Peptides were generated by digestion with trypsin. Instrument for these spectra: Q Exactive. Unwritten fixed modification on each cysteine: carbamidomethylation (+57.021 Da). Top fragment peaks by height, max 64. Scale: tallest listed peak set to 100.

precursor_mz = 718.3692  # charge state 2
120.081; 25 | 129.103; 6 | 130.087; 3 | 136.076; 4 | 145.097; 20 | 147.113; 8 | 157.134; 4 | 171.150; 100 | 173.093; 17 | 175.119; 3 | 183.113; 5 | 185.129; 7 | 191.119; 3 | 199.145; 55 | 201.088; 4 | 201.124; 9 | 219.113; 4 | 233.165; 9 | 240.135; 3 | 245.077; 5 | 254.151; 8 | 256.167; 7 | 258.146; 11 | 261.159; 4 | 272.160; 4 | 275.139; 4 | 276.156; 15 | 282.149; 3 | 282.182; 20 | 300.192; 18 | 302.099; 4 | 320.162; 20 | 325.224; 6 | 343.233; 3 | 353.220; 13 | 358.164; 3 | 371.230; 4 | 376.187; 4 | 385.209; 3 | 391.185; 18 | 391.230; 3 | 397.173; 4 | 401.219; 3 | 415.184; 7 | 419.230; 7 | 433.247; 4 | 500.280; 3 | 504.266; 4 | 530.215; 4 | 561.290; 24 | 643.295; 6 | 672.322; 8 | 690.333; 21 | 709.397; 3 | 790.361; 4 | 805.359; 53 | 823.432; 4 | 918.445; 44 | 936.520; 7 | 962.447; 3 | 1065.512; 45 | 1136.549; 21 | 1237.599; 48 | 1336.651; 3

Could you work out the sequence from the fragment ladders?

For the precursor at m/z 718.3692 in charge state 2+, the neutral mass is 1434.724 Da.

From the C-terminus, the y series, with water plus one proton (19.018) as its origin:
y1 147.113: +128.095 = K
y2 276.156: +129.043 = E
y3 391.185: +115.029 = D
y4 504.266: +113.081 = L/I
y5 561.290: +57.024 = G
y6 690.333: +129.043 = E
y7 805.359: +115.026 = D
y8 918.445: +113.086 = L/I
y9 1065.512: +147.067 = F
y10 1136.549: +71.037 = A
y11 1237.599: +101.050 = T
Interval from the last y ion to the full peptide (MH+): 198.13 = possibly V + V

Starting from a proton (1.007), the b series reads from the N-terminus:
b2 199.145: +198.138 = possibly V + V
b3 300.192: +101.047 = T
b4 371.230: +71.038 = A

Together the steps give <gap 198.138>TAFLDEGLDEK, with each open stretch written as its mass. L stands for leucine or isoleucine, which have the same mass.

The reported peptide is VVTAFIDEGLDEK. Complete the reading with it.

198.138: VV, 198.137 by calculation
Its calculated mass is 1434.724 Da, and the precursor gives 1434.724.

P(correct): 99%
Peak identities:
ion	m/z
immonium F	120.081
y1-H2O	129.103
y1-NH3	130.087
int TA-CO	145.097
y1	147.113
a2	171.150
int TA	173.093
int VT-H2O	183.113
int AF-CO	191.119
b2	199.145
int VT	201.124
int AF	219.113
int FI-CO	233.165
int DE	245.077
int VTA-H2O	254.151
y2-H2O	258.146
int FI	261.159
int VTA	272.160
y2	276.156
b3-H2O	282.182
b3	300.192
int DEG	302.099
int TAF	320.162
a4	343.233
b4-H2O	353.220
int IDE	358.164
b4	371.230
int FID	376.187
y3	391.185
int IDEG	415.184
int VTAF	419.230
int TAFI	433.247
y4	504.266
y5	561.290
y6-H2O	672.322
y6	690.333
y7	805.359
y8	918.445
y9	1065.512
y10	1136.549
y11	1237.599